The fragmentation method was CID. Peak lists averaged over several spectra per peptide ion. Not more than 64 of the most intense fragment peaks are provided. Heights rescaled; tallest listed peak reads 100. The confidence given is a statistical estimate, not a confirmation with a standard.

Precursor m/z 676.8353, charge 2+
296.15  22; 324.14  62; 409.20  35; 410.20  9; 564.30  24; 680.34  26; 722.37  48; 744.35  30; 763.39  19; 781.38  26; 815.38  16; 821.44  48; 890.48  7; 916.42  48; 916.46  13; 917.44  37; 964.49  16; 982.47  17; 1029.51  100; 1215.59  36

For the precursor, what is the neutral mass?
First m/z − 1.00728, then × 2: 1351.656 Da.

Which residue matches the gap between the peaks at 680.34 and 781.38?
The two peaks differ by 101.04; this matches threonine (T), residue mass 101.05.

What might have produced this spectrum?
HWITAATYFDK
Certainty: near certain

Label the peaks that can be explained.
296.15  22 a2; 324.14  62 b2; 409.20  35 y3; 410.20  9 y3 M+1; 564.30  24 none; 680.34  26 b6; 722.37  48 none; 744.35  30 y6; 763.39  19 b7-H2O; 781.38  26 b7; 815.38  16 y7; 821.44  48 none; 890.48  7 none; 916.42  48 y8; 916.46  13 none; 917.44  37 y8 M+1; 964.49  16 none; 982.47  17 none; 1029.51  100 y9; 1215.59  36 y10

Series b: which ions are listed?
b2, b6 and b7.

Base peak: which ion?
At m/z 1029.51: y9, corresponding to the last 9 residues (ITAATYFDK), charge 1+.

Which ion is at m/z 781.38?
For m/z 781.38, the assignment is b7: the first 7 residues (HWITAAT), charge 1+.